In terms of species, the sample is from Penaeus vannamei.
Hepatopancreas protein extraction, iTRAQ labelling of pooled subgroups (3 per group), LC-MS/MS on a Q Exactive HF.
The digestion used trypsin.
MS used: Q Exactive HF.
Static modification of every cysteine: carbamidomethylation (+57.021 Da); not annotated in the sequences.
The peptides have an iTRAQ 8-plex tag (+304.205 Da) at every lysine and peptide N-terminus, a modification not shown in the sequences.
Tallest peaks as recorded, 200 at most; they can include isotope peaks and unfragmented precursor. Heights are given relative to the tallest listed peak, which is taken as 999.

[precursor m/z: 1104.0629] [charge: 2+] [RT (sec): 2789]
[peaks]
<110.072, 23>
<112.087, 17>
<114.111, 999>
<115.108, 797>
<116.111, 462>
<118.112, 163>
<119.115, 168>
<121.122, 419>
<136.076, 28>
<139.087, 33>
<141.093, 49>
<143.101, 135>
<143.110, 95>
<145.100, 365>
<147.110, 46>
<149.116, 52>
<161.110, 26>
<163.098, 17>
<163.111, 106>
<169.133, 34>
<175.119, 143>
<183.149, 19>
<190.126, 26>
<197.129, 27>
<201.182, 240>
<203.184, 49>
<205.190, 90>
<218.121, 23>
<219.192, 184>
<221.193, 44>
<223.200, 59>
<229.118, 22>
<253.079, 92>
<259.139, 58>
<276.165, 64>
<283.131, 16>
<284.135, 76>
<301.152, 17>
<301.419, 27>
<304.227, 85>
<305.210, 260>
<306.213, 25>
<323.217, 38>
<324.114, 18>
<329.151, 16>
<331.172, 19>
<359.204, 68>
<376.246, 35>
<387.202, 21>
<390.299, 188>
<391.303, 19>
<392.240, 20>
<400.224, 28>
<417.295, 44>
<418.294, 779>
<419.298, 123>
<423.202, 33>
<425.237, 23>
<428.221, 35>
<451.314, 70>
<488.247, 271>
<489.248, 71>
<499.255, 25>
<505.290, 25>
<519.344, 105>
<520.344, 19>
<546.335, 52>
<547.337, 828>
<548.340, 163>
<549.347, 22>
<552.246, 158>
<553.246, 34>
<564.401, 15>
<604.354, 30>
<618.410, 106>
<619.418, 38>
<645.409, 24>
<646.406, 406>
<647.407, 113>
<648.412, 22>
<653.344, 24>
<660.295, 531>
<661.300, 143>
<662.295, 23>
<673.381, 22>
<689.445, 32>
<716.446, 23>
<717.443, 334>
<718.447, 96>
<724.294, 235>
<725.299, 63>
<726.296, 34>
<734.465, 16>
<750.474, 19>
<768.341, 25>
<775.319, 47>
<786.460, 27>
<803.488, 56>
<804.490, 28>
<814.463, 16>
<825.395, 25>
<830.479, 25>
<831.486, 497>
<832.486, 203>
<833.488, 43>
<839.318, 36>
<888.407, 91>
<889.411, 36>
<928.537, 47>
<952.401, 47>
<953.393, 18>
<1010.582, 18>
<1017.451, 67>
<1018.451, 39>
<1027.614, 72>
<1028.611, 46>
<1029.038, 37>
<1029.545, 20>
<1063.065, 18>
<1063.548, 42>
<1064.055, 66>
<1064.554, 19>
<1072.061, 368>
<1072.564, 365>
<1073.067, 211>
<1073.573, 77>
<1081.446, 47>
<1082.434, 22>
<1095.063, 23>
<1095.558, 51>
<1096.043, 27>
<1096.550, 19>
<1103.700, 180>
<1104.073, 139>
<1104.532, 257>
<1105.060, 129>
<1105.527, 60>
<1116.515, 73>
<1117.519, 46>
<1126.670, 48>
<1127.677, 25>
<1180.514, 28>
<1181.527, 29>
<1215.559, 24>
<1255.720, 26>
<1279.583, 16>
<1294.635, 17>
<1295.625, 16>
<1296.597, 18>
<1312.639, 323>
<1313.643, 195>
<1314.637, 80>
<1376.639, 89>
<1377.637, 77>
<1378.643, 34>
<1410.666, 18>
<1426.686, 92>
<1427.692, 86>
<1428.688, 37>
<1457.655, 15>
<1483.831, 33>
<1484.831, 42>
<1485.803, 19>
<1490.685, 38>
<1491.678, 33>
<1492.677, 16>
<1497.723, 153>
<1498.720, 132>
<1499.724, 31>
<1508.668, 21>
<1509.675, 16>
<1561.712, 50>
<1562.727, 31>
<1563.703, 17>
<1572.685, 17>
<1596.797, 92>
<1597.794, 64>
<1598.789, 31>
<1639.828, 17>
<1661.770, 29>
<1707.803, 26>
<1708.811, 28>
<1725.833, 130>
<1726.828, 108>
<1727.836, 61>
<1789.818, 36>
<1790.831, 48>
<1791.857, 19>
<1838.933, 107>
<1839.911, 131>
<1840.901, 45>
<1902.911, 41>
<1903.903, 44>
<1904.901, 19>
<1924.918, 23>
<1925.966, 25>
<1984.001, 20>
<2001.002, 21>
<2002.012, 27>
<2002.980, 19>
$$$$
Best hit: IEVANPVVELDGDEM[+15.9949]TR, probability 99%
PTMs: oxidation on M15
Theoretical neutral mass: 2206.1094 Da
Precursor error: +0.8 ppm
Intensity explained: 74%
Protein: Isocitrate dehydrogenase [NADP] (C7M84_023456, A0A3R7SZS6)
Species: Penaeus vannamei
Observed mass: 2206.111 Da
Order not fixed by the main ion series: G12-D13
Ions assigned:
112.087 imm. R-17
114.111 reporter
115.108 reporter
116.111 reporter
118.112 reporter
119.115 reporter
121.122 reporter
169.133 PV-28 internal
175.119 y1
197.129 PV internal
229.118 EV internal
259.139 y2-17
276.165 y2
305.210 whole tag
306.213 whole tag M+1
359.204 y3-64
390.299 a1
391.303 a1 M+1
418.294 b1
419.298 b1 M+1
423.202 y3
425.237 PVVE internal
488.247 y4-64
489.248 y4-64 M+1
519.344 a2
520.344 a2 M+1
547.337 b2
548.340 b2 M+1
549.347 b2 M+2
552.246 y4
553.246 y4 M+1
618.410 a3
619.418 a3 M+1
646.406 b3
647.407 b3 M+1
648.412 b3 M+2
660.295 y6-64
661.300 y6-64 M+1
689.445 a4
717.443 b4
718.447 b4 M+1
724.294 y6
725.299 y6 M+1
726.296 y6 M+2
775.319 y7-64
803.488 a5
804.490 a5 M+1
814.463 b5-17
831.486 b5
832.486 b5 M+1
833.488 b5 M+2
839.318 y7
888.407 y8-64
889.411 y8-64 M+1
928.537 b6
952.401 y8
1010.582 b7-17
1017.451 y9-64
1018.451 y9-64 M+1
1027.614 b7
1028.611 b7 M+1
1072.061 parent-64(2+)
1072.564 parent-64(2+) M+1
1073.067 parent-64(2+) M+2
1073.573 parent-64(2+) M+3
1081.446 y9
1095.063 parent-18(2+)
1095.558 parent-17(2+)
1116.515 y10-64
1117.519 y10-64 M+1
1126.670 b8
1127.677 b8 M+1
1180.514 y10
1181.527 y10 M+1
1255.720 b9
1279.583 y11
1312.639 y12-64
1313.643 y12-64 M+1
1314.637 y12-64 M+2
1376.639 y12
1377.637 y12 M+1
1378.643 y12 M+2
1426.686 y13-64
1427.692 y13-64 M+1
1428.688 y13-64 M+2
1483.831 b11
1484.831 b11 M+1
1490.685 y13
1491.678 y13 M+1
1492.677 y13 M+2
1497.723 y14-64
1498.720 y14-64 M+1
1499.724 y14-64 M+2
1561.712 y14
1562.727 y14 M+1
1725.833 y16-64
1726.828 y16-64 M+1
1727.836 y16-64 M+2
1789.818 y16
1790.831 y16 M+1